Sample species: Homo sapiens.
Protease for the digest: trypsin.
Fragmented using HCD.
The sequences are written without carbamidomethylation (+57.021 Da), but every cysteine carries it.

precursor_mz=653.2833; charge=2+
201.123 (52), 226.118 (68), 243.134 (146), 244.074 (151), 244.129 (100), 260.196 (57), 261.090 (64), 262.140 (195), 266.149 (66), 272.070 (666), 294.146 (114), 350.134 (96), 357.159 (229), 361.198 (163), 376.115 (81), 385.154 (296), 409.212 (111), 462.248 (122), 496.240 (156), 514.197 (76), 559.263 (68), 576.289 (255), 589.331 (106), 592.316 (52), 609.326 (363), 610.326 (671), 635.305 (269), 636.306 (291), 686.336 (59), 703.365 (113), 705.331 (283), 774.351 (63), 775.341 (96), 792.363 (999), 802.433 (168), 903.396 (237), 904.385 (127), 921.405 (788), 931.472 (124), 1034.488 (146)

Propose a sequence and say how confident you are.
(pyro)-QCIESENTWR
Confidence in the match: 99%

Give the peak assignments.
int IE: 243.134
a2: 244.074
b2: 272.070
a3: 357.159
y2: 361.198
b3: 385.154
y3: 462.248
b4: 514.197
y4-NH3: 559.263
y4: 576.289
y5: 705.331
y6-H2O: 774.351
y6-NH3: 775.341
y6: 792.363
y7-H2O: 903.396
y7-NH3: 904.385
y7: 921.405
y8: 1034.488

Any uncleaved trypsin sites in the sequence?
No.

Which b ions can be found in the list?
b2, b3 and b4.

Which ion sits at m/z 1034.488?
For m/z 1034.488, the assignment is y8: the last 8 residues (IESENTWR), charge 1+.

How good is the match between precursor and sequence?
Theory gives m/z 653.2801; the error is then +5.0 ppm.